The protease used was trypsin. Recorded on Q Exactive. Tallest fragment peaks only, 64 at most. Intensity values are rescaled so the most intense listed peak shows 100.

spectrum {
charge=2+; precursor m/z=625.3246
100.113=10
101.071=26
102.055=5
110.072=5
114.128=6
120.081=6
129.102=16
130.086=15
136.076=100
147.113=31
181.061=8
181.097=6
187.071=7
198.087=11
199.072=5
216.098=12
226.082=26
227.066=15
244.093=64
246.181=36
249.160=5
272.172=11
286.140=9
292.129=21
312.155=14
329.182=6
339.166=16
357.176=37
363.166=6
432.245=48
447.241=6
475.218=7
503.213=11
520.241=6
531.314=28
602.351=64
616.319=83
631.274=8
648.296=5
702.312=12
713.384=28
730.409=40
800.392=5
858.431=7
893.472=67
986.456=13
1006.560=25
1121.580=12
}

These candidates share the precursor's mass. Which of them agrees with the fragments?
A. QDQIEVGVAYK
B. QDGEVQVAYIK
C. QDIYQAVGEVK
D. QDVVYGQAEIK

Option C, QDIYQAVGEVK. Ion types: b and y; matched: 4 for A, 4 for B, 14 for C and 4 for D.

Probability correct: 99%
Matched peaks:
a1	101.071
immonium E	102.055
y1-H2O	129.102
y1-NH3	130.086
immonium Y	136.076
y1	147.113
int. GE	187.071
a2	216.098
b2-H2O	226.082
b2-NH3	227.066
b2	244.093
y2	246.181
int. VGE	286.140
int. YQ	292.129
a3	329.182
b3-H2O	339.166
b3	357.176
int. YQA	363.166
y4	432.245
y8++	447.241
b4-NH3	503.213
b4	520.241
y5	531.314
y6	602.351
prec-H2O++	616.319
b5-NH3	631.274
b5	648.296
b6-NH3	702.312
y7-NH3	713.384
y7	730.409
b7-H2O	800.392
y8	893.472
b9-H2O	986.456
y9	1006.560
y10	1121.580